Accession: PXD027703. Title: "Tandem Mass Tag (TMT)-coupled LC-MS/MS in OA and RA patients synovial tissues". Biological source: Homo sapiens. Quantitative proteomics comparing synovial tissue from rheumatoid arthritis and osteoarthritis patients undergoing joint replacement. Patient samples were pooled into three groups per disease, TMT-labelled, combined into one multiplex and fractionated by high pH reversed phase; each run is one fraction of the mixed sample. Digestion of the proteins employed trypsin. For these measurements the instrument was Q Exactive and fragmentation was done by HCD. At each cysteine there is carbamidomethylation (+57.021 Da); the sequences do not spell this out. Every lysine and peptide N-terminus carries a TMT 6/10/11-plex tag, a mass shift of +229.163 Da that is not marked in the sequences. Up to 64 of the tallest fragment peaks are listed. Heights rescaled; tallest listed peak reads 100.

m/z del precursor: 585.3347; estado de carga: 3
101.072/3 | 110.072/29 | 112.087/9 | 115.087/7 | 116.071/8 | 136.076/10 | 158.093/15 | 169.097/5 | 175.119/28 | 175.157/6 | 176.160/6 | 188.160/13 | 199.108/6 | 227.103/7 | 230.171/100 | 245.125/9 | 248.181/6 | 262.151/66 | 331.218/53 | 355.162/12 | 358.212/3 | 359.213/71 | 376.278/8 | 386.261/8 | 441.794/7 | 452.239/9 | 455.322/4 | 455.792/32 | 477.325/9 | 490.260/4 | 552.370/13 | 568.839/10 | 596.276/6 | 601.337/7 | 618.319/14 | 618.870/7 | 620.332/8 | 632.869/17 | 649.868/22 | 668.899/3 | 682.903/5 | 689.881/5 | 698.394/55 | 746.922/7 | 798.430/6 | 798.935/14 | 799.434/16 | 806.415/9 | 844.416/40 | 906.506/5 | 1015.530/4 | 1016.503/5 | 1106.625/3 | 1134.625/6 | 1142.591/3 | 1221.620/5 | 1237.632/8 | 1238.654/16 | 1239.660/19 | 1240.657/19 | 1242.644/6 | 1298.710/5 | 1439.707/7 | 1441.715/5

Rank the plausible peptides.
EPPKPEQVESR, near certain, 99%

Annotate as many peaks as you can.
175.119 y1, 262.151 y2, 490.260 y4, 618.319 y5, 844.416 y7, 601.337 y8++, 649.868 y9++, 698.394 y10++, 359.213 b1, 455.792 b4++, 568.839 b6++, 632.869 b7++, 746.922 b9++, 158.093 y1-NH3, 245.125 y2-NH3, 689.881 y10-NH3++, 331.218 a1, 199.108 internal PE-CO, 227.103 internal PE, 355.162 internal PEQ, 552.370 internal PPK, 101.072 imm. Q, 112.087 imm. R-NH3, 230.171 intact tag

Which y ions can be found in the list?
y1, y2, y4, y5, y7, y8, y9 and y10.